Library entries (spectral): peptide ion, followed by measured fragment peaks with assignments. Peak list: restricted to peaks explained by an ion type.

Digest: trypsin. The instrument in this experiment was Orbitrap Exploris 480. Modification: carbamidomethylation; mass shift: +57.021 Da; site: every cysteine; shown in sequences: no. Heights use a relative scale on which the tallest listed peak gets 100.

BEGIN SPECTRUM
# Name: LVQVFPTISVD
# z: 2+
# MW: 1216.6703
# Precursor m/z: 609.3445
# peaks
120.081 / 24 imm(F)
134.045 / 8 y_1
185.165 / 53 a_2
213.160 / 36 b_2
233.114 / 32 y_2
294.182 / 21 int. PTI-H2O
312.191 / 13 int. PTI
327.203 / 8 int. VQV
341.218 / 100 b_3
375.203 / 18 int. QVF
399.224 / 21 int. PTIS
412.292 / 9 a_4
440.287 / 68 b_4
559.361 / 18 a_5
587.355 / 67 b_5
631.329 / 21 y_6
767.446 / 23 b_7-H2O
785.453 / 26 b_7
END SPECTRUM
Probability correct: 0.99

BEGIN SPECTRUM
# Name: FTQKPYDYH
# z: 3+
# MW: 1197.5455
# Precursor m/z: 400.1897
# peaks
110.071 / 25 imm(H)
120.081 / 100 imm(F)
136.076 / 14 imm(Y)
156.077 / 20 y_1
221.129 / 6 a_2
231.113 / 26 b_2-H2O
249.124 / 10 b_2
319.140 / 13 y_2
376.150 / 11 int. PYD
434.167 / 6 y_3
539.215 / 6 int. PYDY
597.229 / 4 y_4
694.281 / 36 y_5
822.374 / 8 y_6
END SPECTRUM
Probability correct: 0.99

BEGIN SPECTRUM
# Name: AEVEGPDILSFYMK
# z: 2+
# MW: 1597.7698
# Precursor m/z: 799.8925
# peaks
120.081 / 7 imm(F)
129.102 / 4 y_1-H2O
136.076 / 4 imm(Y)
147.113 / 8 y_1
155.081 / 5 int. GP
173.092 / 26 a_2
183.113 / 3 int. LS-H2O
201.087 / 78 b_2
201.123 / 13 int. LS
211.108 / 3 int. EV-H2O
213.087 / 5 int. PD
229.119 / 15 int. EV
270.109 / 6 int. GPD
272.161 / 3 a_3
278.154 / 10 y_2
286.140 / 4 int. VEG
300.156 / 19 b_3
326.171 / 6 int. PDI
383.192 / 4 int. VEGP
398.171 / 6 int. SFY
429.202 / 3 b_4
439.255 / 2 int. PDIL
441.217 / 12 y_3
588.285 / 17 y_4
675.316 / 41 y_5
788.400 / 44 y_6
901.484 / 20 y_7
1016.510 / 13 y_8
1113.563 / 60 y_9
1170.585 / 100 y_10
1281.620 / 18 y_11-H2O
1299.628 / 43 y_11
1398.700 / 8 y_12
END SPECTRUM
Probability correct: 0.99